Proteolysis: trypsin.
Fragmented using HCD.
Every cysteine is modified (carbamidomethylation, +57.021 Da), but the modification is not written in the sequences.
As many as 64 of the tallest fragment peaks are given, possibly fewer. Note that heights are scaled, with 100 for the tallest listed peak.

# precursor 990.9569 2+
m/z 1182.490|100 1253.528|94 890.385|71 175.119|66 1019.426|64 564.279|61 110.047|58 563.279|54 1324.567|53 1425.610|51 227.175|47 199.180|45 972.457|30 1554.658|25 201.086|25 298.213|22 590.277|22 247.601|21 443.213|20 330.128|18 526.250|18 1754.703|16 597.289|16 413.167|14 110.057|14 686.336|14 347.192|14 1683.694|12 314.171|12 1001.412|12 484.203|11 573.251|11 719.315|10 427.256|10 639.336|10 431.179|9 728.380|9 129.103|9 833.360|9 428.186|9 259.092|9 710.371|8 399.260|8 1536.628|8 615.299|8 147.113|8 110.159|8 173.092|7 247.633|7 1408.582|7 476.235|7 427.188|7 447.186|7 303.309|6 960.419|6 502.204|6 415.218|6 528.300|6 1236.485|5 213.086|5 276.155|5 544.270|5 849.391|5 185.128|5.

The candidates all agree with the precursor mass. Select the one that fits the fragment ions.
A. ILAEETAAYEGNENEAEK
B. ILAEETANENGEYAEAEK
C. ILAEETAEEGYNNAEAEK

The peptide is ILAEETAAYEGNENEAEK (A).

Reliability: 0.99
Fragment ions: y1 = 147.113; y2 = 276.155; y3 = 347.192; y4 = 476.235; y5 = 590.277; y6 = 719.315; y7 = 833.360; y8 = 890.385; y9 = 1019.426; y10 = 1182.490; y11 = 1253.528; y12 = 1324.567; y13 = 1425.610; y14 = 1554.658; y15 = 1683.694; b2 = 227.175; b3 = 298.213; b4 = 427.256; b7 = 728.380; y1-18 = 129.103; y5-17 = 573.251; y9-18 = 1001.412; y13-17 = 1408.582; b6-18 = 639.336; b7-18 = 710.371; a2 = 199.180; a4 = 399.260; internal-TA = 173.092; internal-LA = 185.128; internal-AE = 201.086; internal-EE = 259.092; internal-LAE = 314.171; internal-AEE = 330.128; internal-AEET = 431.179; internal-LAEE = 443.213